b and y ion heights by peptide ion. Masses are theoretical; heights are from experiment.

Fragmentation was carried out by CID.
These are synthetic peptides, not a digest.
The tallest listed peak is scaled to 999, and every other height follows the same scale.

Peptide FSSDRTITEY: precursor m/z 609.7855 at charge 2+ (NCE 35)
182.081;71 y1
235.108;56 b2
297.138;38 b5++
311.124;107 y2
322.140;2 b3
347.661;1 b6++
391.706;2 y6++
404.203;9 b7++
412.171;228 y3
437.167;32 b4
449.219;3 y7++
454.727;25 b8++
492.735;61 y8++
519.249;999 b9++
525.255;28 y4
536.251;28 y9++
593.268;72 b5
626.303;17 y5
694.315;60 b6
782.404;31 y6
807.400;536 b7
897.431;15 y7
908.447;307 b8
984.463;154 y8
1037.490;286 b9
1071.495;24 y9

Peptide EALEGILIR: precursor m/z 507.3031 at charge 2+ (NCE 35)
175.119;70 y1
201.087;43 b2
286.200;4 y5++
288.203;325 y2
314.171;40 b3
350.721;16 y6++
401.287;999 y3
407.263;140 y7++
442.782;6 y8++
443.214;86 b4
500.235;6 b5
514.371;82 y4
571.393;654 y5
613.319;67 b6
700.435;276 y6
726.403;56 b7
813.519;94 y7
839.487;29 b8
884.556;9 y8

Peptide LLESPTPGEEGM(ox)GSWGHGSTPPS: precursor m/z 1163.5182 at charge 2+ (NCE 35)
356.218;11 b3
401.203;46 y4
443.250;61 b4
488.235;9 y5
535.239;7 y11++
540.303;24 b5
545.257;17 y6
608.756;20 y12++
637.267;18 y13++
641.350;255 b6
682.315;38 y7
738.403;14 b7
739.337;135 y8
766.310;32 y15++
794.820;12 y16++
795.425;22 b8
843.347;356 y17++
891.394;31 b17++
893.870;38 y18++
924.467;145 b9
925.416;140 y9
942.397;783 y19++
963.420;59 b19++
985.913;963 y20++
1012.448;94 y10
1013.944;240 b20++
1050.434;230 y21++
1053.510;290 b10
1069.470;179 y11
1106.976;33 y22++
1110.997;117 b22++
1216.505;42 y12
1257.567;89 b12
1273.527;245 y13
1314.588;44 b13
1401.620;60 b14
1402.569;196 y14
1531.612;38 y15
1587.700;88 b15
1588.633;83 y16
1644.721;23 b16
1685.686;999 y17
1781.780;95 b17
1786.734;55 y18
1838.801;28 b18
1883.786;89 y19
1970.818;29 y20

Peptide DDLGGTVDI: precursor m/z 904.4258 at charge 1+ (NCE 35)
344.145;10 b3
401.167;30 b4
447.245;35 y4
458.188;52 b5
504.266;52 y5
559.236;297 b6
561.288;208 y6
658.304;999 b7
674.372;187 y7
773.331;920 b8
789.399;43 y8

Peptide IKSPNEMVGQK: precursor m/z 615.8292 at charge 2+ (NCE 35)
242.186;200 b2
275.171;20 y2
329.218;108 b3
332.193;30 y3
346.176;7 y6++
400.702;12 b7++
403.197;4 y7++
426.271;15 b4
431.261;33 y4
450.236;2 b8++
451.724;22 y8++
495.240;98 y9++
540.314;20 b5
542.776;133 b10++
559.287;308 y10++
562.302;76 y5
669.357;19 b6
691.344;12 y6
800.397;29 b7
805.387;20 y7
899.466;39 b8
902.440;454 y8
956.487;37 b9
989.472;999 y9
1084.546;102 b10
1117.567;4 y10

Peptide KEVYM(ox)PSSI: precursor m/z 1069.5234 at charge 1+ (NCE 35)
306.166;1 y3
357.213;46 b3
403.219;330 y4
520.277;123 b4
550.254;174 y5
667.312;999 b5
713.317;84 y6
764.365;78 b6
812.386;69 y7
851.397;120 b7
938.429;352 b8
941.428;62 y8

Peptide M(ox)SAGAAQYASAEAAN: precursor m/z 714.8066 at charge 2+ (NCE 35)
204.098;25 y2
235.075;27 b2
275.135;174 y3
306.112;34 b3
363.133;24 b4
404.178;262 y4
434.170;134 b5
475.215;214 y5
505.208;178 b6
562.247;653 y6
633.266;943 b7
633.284;943 y7
796.329;918 b8
796.347;918 y8
867.367;999 b9
924.406;223 y9
954.399;387 b10
995.443;190 y10
1025.436;520 b11
1066.480;20 y11
1123.501;93 y12
1154.478;648 b12
1194.539;1 y13
1225.515;423 b13
1296.552;452 b14